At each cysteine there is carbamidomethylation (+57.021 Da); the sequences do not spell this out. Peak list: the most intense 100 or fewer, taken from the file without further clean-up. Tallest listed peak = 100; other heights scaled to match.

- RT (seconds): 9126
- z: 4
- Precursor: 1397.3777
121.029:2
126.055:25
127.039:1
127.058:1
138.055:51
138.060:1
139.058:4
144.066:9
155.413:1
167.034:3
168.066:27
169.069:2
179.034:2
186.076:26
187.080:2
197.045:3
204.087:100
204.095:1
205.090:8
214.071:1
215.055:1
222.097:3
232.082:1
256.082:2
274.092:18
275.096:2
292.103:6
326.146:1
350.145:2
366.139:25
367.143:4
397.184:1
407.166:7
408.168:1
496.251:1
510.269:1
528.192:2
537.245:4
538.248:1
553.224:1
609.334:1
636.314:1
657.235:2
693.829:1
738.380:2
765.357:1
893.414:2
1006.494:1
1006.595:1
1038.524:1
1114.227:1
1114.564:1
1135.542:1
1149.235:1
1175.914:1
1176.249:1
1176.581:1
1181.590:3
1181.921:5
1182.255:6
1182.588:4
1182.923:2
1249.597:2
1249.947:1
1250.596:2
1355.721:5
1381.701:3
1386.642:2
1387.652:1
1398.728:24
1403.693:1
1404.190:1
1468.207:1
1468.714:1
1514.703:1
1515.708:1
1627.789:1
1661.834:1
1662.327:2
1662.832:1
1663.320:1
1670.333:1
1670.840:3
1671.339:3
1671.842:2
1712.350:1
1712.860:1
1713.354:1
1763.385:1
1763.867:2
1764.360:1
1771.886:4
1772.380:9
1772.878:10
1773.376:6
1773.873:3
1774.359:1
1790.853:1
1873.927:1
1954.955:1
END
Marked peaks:
| m/z | ion |
|---|---|
| 537.245 | y5 |
| 636.314 | y6 +V |
| 765.357 | y7 +E |
| 893.414 | y8 +Q |
| 1006.494 | y9 +I |
| 1249.597 | y11 +NE |
| 1386.642 | y12 +H |
| 1038.524 | y18^2+ |
| 496.251 | b5 |
| 738.380 | b7 +LE |
| 138.055 | ox HexNAc fragment |
| 144.066 | ox HexNAc fragment |
| 168.066 | ox HexNAc-2H2O |
| 186.076 | ox HexNAc-H2O |
| 204.087 | ox HexNAc |
| 274.092 | ox NeuAc-H2O |
| 292.103 | ox NeuAc |
| 366.139 | ox HexHexNAc |
| 528.192 | ox Hex2HexNAc |
| 657.235 | ox HexHexNAcNeuAc |
| 1181.590 | Y1^3+ |
| 1670.333 | Y0^2+ |
| 1771.886 | Y1^2+ |
| 326.146 | internal PNN |
| 397.184 | internal PNNA |
| 510.269 | internal PNNAL |
| 139.058 | ox HexNAc fragment isotope |
| 169.069 | ox HexNAc-2H2O isotope |
| 187.080 | ox HexNAc-H2O isotope |
| 205.090 | ox HexNAc isotope |
| 275.096 | ox NeuAc-H2O isotope |
| 367.143 | ox HexHexNAc isotope |
| 538.248 | y5 isotope |
| 1181.921 | Y1^3+ isotope |
| 1182.255 | Y1^3+ 2nd isotope |
| 1182.588 | Y1^3+ 3rd isotope |
| 1250.596 | y11 isotope |
| 1387.652 | y12 isotope |
| 1670.840 | Y0^2+ isotope |
| 1671.339 | Y0^2+ 2nd isotope |
| 1671.842 | Y0^2+ 3rd isotope |
| 1772.380 | Y1^2+ isotope |
| 1772.878 | Y1^2+ 2nd isotope |
| 1773.376 | Y1^2+ 3rd isotope |
Putative IDs: {"VPNNALEGLEN[Glycan:HexNAc5Hex4NeuAc2]LTALYLQHNEIQEVGSSMR as its M+1 isotope": 0.90}
Backbone bonds with an ion: 10 of 29; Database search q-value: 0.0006; Neutral mass: 5585.482 Da (M+1 peak)

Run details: The origin of the sample is Homo sapiens. Sample details: material: intervertebral disc; extract: 4M guanidine hydrochloride extract, tryptic peptides; fraction: high pH reversed-phase fraction 2. enzyme=trypsin. MS/MS on Orbitrap Fusion Lumos, fragmentation by HCD.